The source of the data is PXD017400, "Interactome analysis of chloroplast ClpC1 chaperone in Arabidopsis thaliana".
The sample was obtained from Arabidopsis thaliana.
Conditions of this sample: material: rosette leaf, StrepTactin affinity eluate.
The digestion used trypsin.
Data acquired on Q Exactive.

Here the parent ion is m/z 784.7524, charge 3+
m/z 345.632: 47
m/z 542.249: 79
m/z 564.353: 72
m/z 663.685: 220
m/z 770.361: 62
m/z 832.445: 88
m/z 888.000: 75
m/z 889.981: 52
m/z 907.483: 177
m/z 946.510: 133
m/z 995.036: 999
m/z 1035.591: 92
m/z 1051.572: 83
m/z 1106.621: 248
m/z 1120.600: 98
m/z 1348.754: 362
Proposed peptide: SYLPDLTDVELAKEVDYLLR (high)
Mass error: +4.0 ppm
Cleavages seen: 9 of 19
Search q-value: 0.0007
Measured neutral mass: 2351.235 Da
Specificity: one end was not made by the enzyme
Fragment assignments:
542.25	PDLTD internal
564.35	y4
832.45	y14²⁺
907.48	y7
946.51	y16²⁺
995.04	y17²⁺
1035.59	y8
1051.57	y18²⁺
1106.62	y9
1348.75	y11